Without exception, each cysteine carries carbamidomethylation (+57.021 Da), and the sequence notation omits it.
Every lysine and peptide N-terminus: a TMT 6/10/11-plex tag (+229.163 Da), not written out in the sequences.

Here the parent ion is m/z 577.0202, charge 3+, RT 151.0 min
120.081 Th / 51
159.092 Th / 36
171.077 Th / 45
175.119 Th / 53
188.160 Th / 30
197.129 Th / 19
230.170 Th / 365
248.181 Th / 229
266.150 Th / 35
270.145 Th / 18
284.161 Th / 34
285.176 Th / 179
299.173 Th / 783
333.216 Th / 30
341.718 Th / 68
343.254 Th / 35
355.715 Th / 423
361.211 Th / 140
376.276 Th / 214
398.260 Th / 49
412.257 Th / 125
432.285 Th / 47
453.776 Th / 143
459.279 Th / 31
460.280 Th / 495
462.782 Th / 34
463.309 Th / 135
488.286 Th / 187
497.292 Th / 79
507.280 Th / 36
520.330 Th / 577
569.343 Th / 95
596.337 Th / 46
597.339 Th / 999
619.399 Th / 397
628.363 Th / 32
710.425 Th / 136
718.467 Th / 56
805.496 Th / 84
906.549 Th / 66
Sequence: MVHILTSVVGSK
Conf.: almost certain
Modifications: only the fixed ones | Elemental formula: C72[13C]8H139N17[15N]2O20S | Monoisotopic mass: 1728.0374 Da | Precursor mass error: +0.8 ppm | Intensity explained: 82% | Backbone bonds with an ion: 11 of 11 | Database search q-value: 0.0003 | Neutral mass: 1728.039 Da | Order taken from the database: none
Peak assignments:
230.17  cleaved tag
299.17  b3++
333.22  a1
355.72  b4++
361.21  b1
376.28  y1
412.26  b5++
432.29  a2
453.78  y7++
460.28  b2
462.78  b6++
463.31  y2
497.29  b7-H2O++
520.33  y3
569.34  a3
597.34  b3
619.40  y4
710.43  b4
718.47  y5
805.50  y6
906.55  y7

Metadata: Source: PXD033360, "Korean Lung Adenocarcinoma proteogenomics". The sample was obtained from Homo sapiens. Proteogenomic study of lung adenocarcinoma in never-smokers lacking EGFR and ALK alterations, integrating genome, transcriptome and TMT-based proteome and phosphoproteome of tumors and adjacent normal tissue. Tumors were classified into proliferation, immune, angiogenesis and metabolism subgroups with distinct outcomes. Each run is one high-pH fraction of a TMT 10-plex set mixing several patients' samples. Cryo-pulverized tissue lysed in 8 M urea, reduced, alkylated, LysC/trypsin digested, TMT 10-plex labelled, high-pH reversed-phase fractionated (24 fractions), nanoLC C18 50 cm, 180 min gradient, Q Exactive DDA HCD. Conditions of this sample: material: lung tissue; clinical group: never-smoker lung adenocarcinoma without EGFR or ALK alteration; extract: tryptic peptides, high-pH reversed-phase fraction, global proteome; fraction: 12. The digestion used trypsin. Acquisition: HCD on Q Exactive.